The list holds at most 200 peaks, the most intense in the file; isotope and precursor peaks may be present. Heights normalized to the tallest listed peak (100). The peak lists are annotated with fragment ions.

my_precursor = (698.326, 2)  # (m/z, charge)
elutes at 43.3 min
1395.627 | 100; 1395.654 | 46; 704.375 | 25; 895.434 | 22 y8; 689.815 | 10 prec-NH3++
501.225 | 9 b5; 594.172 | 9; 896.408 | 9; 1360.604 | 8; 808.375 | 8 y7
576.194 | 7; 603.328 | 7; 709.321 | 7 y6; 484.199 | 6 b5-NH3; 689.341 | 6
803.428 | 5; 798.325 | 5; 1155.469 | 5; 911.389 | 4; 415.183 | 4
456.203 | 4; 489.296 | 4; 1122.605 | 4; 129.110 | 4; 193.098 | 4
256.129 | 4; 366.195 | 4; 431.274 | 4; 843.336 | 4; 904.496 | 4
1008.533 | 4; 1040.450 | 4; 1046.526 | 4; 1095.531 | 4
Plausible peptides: {"SGENLSVC(cam)SVESK": "90%"}
PTMs: carbamidomethylation on C8; Formula: C55H94N16O24S; Matched intensity: 17%; Backbone bonds with an ion: 3 of 12; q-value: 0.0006; Organism: Fasciola hepatica; Measured neutral mass: 1394.637 Da; Residues the ladder does not order: S1-L5, C8-K13

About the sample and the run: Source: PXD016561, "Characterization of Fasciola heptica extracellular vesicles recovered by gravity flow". The sample was sourced from Fasciola hepatica. Experimental condition: material: extracellular vesicles from excretory-secretory products; time: adult stage, 5 h culture; extract: gravity flow dialysis isolation. Digestion enzyme: trypsin.